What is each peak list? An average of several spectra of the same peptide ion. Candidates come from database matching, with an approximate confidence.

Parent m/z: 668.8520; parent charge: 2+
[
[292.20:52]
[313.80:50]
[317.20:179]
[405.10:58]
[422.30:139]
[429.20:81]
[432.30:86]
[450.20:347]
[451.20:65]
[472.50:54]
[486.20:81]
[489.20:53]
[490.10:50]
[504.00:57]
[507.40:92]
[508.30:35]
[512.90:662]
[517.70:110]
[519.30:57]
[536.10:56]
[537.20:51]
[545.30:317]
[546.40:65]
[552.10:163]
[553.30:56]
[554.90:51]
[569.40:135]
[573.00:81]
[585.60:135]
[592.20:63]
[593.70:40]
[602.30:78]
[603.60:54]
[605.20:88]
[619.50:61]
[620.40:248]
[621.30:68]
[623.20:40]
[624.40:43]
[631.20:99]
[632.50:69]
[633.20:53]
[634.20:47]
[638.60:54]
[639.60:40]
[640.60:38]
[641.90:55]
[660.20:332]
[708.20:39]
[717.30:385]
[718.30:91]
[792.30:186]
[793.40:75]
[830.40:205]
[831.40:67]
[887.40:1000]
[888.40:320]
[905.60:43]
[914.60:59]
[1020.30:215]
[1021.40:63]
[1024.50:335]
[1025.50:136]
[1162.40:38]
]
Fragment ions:
317.20 y3 +AAR
545.30 y5 +LD
717.30 y7 +GD
830.40 y8 +L
887.40 y9 +G
1024.50 y10 +H
512.90 y10^2
569.40 y11^2 +L
450.20 b5
507.40 b6 +G
620.40 b7 +L
792.30 b9 +GD
489.20 b6-H2O
602.30 b7-H2O
422.30 a5
432.30 b5-H2O or y4
451.20 b5 isotope
508.30 b6 isotope
546.40 y5 isotope
621.30 b7 isotope
718.30 y7 isotope
793.40 b9 isotope
831.40 y8 isotope
888.40 y9 isotope
1025.50 y10 isotope
Putative peptide: GAALHGLGDLDAAR
Conf.: high
Could also be: none in contention
Modified residues: none; Chemical formula: C56H93N19O19; Calculated monoisotopic mass: 1335.6895 Da; Intensity explained: 65%; Bond coverage: 7 of 13; Taxon: Schizosaccharomyces pombe

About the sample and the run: The biological source of the sample is Schizosaccharomyces pombe. Peptide fragmentation: CID. Fragment tolerance: 0.5 m/z.